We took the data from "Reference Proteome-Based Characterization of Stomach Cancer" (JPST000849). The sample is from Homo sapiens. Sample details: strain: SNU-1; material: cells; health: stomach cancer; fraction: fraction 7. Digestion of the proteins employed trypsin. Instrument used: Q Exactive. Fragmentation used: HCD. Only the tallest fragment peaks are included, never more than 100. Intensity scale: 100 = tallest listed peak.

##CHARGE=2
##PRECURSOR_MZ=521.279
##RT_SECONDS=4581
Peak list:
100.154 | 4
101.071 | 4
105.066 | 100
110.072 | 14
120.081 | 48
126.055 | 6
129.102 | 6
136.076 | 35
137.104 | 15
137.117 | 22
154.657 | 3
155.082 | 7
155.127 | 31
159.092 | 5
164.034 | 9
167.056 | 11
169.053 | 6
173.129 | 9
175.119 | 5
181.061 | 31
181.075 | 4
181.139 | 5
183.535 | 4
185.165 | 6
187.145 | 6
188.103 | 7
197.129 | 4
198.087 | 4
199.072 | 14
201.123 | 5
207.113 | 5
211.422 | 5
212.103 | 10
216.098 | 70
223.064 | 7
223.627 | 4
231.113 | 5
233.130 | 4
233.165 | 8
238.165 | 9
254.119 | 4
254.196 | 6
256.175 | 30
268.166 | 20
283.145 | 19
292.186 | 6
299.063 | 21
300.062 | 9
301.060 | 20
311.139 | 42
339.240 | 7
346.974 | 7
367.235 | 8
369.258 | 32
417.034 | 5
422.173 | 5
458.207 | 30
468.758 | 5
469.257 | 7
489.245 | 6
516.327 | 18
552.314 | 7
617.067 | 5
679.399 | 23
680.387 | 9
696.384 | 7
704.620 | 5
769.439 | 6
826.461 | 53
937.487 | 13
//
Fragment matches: 155.127 -> y1; 256.175 -> y2; 369.258 -> y3; 516.327 -> y4; 679.399 -> y5; 826.461 -> y6; 216.098 -> b2; 137.117 -> y1-H2O; 238.165 -> y2-H2O; 937.487 -> y7-NH3; 468.758 -> y7-H2O^2+; 198.087 -> b2-H2O; 199.072 -> b2-NH3; 188.103 -> a2; 283.145 -> FY-CO internal; 311.139 -> FY internal; 458.207 -> FYF internal; 101.071 -> Q immonium; 120.081 -> F immonium; 136.076 -> Y immonium
Rank 1: SQFYFLTK[+8.0142]
Estimated probability: 0.99
PTMs: a heavy SILAC label on K8; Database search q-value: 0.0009; Protein match: WD repeat-containing protein 75 (WDR75, Q8IWA0); Position in protein: 654-661; Taxon: Homo sapiens; Stretches of unproven order: S1-Q2